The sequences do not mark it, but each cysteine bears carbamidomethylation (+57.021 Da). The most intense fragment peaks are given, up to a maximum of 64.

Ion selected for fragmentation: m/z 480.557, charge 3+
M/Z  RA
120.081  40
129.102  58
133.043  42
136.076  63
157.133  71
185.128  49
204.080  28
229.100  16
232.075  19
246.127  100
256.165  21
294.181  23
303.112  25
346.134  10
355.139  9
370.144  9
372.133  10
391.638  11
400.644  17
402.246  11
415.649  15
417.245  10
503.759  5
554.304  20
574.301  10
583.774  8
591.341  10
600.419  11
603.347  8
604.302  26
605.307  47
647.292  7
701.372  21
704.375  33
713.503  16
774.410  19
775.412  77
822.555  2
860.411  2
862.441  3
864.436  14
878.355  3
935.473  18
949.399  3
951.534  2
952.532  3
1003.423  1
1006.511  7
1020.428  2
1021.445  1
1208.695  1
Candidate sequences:
#1 CICAAYFHQAAK | 0.99
PTMs: only the fixed ones
Formula: C63H94N18O17S2
Theoretical neutral mass: 1438.6486 Da
Explained intensity: 42%
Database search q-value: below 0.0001
Neutral mass: 1438.649 Da
Order not shown by the fragments: C1-I2, Q9-K12
Fragment ions:
immonium F 120.081
y1-H2O 129.102
a1 133.043
immonium Y 136.076
a2 246.127
internal CAA 303.112
y4 417.245
y9^2 503.759
y5 554.304
y10^2 583.774
y6 701.372
y7 864.436
y8 935.473
y9 1006.511

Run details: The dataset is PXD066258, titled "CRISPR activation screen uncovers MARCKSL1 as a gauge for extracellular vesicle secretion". Sample organism: Homo sapiens. The enzyme used for digestion was trypsin. Acquired with HCD fragmentation.